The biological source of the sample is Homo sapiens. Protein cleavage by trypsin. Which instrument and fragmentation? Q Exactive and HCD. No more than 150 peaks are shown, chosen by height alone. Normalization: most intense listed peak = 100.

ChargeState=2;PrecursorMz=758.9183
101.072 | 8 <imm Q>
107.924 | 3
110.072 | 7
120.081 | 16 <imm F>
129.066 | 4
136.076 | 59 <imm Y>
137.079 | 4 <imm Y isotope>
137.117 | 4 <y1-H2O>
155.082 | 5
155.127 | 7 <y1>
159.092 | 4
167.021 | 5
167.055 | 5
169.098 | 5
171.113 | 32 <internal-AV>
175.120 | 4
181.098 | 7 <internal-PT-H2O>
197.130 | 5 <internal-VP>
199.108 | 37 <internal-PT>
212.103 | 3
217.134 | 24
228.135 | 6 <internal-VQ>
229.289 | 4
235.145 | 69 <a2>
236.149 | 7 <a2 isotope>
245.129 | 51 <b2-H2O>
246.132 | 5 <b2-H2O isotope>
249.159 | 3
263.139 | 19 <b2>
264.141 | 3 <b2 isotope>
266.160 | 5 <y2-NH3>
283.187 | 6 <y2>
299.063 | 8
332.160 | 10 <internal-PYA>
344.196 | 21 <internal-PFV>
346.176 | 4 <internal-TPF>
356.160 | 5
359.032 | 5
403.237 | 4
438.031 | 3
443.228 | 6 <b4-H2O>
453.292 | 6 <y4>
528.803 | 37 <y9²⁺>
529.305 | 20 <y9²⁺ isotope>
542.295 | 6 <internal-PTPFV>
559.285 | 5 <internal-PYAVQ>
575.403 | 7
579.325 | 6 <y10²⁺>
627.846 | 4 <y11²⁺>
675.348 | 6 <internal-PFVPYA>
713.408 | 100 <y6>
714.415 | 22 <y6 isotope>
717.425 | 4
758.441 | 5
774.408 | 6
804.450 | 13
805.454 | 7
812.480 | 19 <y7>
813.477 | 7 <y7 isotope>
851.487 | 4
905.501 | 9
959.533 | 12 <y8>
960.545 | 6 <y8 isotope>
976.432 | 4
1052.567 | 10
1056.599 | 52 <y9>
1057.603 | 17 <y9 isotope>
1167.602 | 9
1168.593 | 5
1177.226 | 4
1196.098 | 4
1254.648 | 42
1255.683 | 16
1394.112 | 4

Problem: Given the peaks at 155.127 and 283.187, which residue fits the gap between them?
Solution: The residue mass of glutamine (Q) is 128.059, which matches the gap of 128.060.

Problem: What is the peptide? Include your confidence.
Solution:
  YVPTPFVPYAVQK(+8.01) (prob. 99%)